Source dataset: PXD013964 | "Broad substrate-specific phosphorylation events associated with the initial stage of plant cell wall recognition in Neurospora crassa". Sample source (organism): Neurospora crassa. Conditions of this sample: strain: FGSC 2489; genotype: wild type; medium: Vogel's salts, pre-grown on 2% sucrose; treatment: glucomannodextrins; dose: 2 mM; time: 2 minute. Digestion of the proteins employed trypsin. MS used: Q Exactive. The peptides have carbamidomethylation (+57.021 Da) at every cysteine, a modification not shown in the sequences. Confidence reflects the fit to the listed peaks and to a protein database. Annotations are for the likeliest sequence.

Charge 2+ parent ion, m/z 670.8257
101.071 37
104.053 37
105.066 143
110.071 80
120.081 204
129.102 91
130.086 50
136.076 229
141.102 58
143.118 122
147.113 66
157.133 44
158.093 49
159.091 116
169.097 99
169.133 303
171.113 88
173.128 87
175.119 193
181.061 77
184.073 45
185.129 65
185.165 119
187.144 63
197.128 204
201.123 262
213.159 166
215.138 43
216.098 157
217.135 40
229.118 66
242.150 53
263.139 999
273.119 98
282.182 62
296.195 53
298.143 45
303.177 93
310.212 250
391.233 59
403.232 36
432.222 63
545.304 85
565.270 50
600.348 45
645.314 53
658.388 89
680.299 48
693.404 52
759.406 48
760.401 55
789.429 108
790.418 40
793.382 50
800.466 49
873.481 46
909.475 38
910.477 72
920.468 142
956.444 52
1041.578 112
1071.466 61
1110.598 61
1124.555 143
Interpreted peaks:
175.119 → y1 +R
565.270 → y4 +NEF
680.299 → y5 +D
793.382 → y6 +L
956.444 → y7 +Y
1071.466 → y8 +D
171.113 → b2 +GL
158.093 → y1-NH3
143.118 → a2
120.081 → immonium F
136.076 → immonium Y
Likeliest peptide: GLVDYLDNEFR [firm]
PTMs: none; Chemical formula: C60H89N15O20; Mass error: -3.0 ppm; Organism: Neurospora crassa; Observed mass: 1339.637 Da; Order taken from the database: G1-L2, N8-F10
Likely also present: SQGFMMLIEAGR, 2+, precursor 670.33. Ions: b2 216.098, b3 273.119, y3 303.177, y4 432.222, y5 545.304, y6 658.388, y7 789.429, y8 920.468, y10 1124.555